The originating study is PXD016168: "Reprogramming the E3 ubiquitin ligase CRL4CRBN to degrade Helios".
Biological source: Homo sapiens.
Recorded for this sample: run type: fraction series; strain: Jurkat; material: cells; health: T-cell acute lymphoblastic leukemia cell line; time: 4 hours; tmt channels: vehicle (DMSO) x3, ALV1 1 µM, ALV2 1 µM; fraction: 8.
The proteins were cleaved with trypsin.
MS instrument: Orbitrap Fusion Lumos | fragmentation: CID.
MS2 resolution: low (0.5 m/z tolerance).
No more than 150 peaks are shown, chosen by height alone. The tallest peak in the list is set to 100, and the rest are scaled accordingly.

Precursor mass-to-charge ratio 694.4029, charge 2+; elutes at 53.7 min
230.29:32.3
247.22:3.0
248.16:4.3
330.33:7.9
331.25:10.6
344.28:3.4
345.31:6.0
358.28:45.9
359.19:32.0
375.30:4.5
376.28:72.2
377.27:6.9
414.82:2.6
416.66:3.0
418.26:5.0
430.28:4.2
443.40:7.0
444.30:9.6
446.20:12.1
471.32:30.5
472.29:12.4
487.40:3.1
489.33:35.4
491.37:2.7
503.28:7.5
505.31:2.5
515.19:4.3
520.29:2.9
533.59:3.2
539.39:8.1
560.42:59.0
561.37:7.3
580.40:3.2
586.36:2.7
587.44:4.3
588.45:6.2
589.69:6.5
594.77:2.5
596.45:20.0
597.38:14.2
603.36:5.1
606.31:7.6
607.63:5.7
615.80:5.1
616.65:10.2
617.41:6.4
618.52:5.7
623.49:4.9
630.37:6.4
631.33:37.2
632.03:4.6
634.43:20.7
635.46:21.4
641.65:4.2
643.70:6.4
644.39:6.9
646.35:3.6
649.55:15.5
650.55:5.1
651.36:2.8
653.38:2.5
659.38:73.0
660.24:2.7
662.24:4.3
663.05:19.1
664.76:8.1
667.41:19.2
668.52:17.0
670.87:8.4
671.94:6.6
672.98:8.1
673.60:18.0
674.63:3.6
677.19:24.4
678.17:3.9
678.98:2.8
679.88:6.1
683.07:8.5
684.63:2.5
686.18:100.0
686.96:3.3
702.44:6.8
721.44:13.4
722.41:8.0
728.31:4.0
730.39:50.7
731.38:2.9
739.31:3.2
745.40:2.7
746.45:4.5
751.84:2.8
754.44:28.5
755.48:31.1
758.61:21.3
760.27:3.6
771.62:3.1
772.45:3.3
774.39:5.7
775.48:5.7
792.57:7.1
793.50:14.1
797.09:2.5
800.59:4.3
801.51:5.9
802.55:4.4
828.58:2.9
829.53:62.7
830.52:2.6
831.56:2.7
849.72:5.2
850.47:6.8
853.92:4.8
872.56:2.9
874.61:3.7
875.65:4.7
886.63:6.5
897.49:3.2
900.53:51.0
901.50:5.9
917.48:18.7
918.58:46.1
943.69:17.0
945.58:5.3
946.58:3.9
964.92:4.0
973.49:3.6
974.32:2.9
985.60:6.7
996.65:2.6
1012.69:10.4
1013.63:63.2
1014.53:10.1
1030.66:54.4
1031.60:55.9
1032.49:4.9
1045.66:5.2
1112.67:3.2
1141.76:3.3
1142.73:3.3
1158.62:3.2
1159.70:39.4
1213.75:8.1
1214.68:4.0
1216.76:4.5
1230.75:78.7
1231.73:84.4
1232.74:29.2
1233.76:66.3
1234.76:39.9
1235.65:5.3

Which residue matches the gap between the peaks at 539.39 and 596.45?
Measured gap 57.06 versus residue mass 57.02: a match to glycine (G).

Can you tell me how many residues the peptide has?
Residue count: 8.

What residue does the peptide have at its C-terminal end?
Residue: lysine (K).

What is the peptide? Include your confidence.
(tmt)-QLYSAGYK(tmt)
How sure: 99%

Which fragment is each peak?
376.28 y1+, 539.39 y2+, 596.45 y3+, 667.41 y4+, 754.44 y5+, 917.48 y6+, 1030.66 y7+, 358.28 b1+, 471.32 b2+, 634.43 b3+, 721.44 b4+, 774.39 b5-H2O+, 775.48 b5-NH3+, 330.33 a1+, 443.40 a2+, 377.27 y1+ 13C, 472.29 b2+ 13C, 722.41 b4+ 13C

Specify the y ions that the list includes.
y1, y2, y3, y4, y5, y6 and y7.

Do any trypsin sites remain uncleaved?
No site was missed.

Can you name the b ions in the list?
b1, b2, b3 and b4.